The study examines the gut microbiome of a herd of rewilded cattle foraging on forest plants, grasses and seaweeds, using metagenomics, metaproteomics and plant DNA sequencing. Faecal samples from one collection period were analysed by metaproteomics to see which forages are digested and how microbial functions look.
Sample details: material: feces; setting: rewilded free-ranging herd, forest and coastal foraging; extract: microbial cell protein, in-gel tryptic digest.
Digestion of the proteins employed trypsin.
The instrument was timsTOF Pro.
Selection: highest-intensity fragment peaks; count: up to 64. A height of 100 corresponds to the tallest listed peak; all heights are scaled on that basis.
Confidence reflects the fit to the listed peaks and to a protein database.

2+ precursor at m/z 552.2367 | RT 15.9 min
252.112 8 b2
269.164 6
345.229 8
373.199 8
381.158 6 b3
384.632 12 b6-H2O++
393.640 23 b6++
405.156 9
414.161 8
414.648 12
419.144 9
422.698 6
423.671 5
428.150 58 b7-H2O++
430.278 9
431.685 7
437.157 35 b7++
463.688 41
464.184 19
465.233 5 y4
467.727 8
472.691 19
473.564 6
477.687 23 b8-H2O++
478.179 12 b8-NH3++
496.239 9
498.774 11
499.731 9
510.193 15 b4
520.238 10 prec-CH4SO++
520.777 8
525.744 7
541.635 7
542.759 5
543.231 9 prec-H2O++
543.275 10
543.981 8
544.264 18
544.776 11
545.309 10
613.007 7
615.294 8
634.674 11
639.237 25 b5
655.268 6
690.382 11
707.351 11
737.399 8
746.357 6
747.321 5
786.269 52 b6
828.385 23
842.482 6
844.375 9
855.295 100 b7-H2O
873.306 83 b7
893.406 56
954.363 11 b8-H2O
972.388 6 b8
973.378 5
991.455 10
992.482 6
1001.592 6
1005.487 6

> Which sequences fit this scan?
NHEEEM[Oxidation]SVL (99%)